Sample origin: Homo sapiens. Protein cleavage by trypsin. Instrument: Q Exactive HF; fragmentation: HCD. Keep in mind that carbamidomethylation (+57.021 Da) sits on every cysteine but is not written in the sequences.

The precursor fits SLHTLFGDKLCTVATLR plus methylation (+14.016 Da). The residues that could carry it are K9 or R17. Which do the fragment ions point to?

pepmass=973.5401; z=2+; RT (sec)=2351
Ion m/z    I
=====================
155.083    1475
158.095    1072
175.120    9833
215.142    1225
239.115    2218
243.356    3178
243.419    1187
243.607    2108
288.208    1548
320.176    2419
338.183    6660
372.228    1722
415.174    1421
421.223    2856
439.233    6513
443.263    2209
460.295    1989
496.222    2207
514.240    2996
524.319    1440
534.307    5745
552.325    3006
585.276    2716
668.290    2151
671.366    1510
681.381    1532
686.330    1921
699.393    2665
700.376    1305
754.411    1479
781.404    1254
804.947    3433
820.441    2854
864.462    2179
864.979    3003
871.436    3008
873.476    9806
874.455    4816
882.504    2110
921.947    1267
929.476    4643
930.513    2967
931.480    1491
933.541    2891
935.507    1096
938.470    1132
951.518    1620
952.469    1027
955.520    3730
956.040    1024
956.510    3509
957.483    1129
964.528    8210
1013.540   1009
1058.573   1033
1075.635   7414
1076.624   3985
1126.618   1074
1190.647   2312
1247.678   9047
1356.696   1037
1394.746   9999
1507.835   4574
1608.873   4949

The residue carrying it is K9: SLHTLFGDK(+14.02)LCTVATLR. Ion(s) y(1)+ at 175.120, y(4)+ at 460.295 and y(7)+ at 820.441: match for K9, no match for R17.

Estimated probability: 90%
Fragment matches: 158.095 is y(1)-NH3+ | 175.120 is y(1)+ | 215.142 is int(TL) | 239.115 is int(HT) | 288.208 is y(2)+ | 320.176 is b(3)-H2O+ | 338.183 is b(3)+ | 372.228 is y(3)-NH3+ | 421.223 is b(4)-H2O+ | 439.233 is b(4)+ | 443.263 is y(4)-NH3+ | 460.295 is y(4)+ | 534.307 is b(5)-H2O+ | 681.381 is b(6)-H2O+ | 699.393 is b(6)+ | 754.411 is y(13)++ | 804.947 is y(14)++ | 820.441 is y(7)+ | 864.462 is y(15)-H2O++ | 871.436 is b(8)+ | 873.476 is y(15)++ | 964.528 is parent-H2O++ | 1013.540 is b(9)+ | 1075.635 is y(9)+ | 1126.618 is b(10)+ | 1190.647 is y(10)+ | 1247.678 is y(11)+ | 1394.746 is y(12)+ | 1507.835 is y(13)+ | 1608.873 is y(14)+